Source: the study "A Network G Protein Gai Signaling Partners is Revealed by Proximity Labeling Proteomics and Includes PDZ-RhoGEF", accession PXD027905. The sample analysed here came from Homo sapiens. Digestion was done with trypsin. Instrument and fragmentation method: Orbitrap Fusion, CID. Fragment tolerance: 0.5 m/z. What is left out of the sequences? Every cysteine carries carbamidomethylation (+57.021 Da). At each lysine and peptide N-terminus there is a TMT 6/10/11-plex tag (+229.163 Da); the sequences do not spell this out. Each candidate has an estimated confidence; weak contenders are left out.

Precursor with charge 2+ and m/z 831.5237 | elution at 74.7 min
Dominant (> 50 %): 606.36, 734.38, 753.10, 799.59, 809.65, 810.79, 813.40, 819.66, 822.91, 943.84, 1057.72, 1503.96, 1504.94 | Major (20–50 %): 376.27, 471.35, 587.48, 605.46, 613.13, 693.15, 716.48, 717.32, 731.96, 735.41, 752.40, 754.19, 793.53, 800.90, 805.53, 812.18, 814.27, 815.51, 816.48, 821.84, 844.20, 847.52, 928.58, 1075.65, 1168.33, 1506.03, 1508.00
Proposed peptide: KEVIEQTK
Assignment confidence: almost certain
Modified residues: only the fixed ones
Intensity explained: 27%
Backbone bonds with an ion: 6 of 7
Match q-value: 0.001
From protein: Nuclear receptor coactivator 4 (NCOA4, Q13772)
Protein positions: 465-472
Neutral mass: 1661.033 Da
Stretches of unproven order: Q6-T7
Peak annotations: 376.27 y1 | 587.48 b1 | 605.46 y3 | 716.48 b2 | 734.38 y4 | 815.51 b3 | 822.91 precursor-H2O 2+ | 847.52 y5 | 928.58 b4 | 1057.72 b5 | 1075.65 y7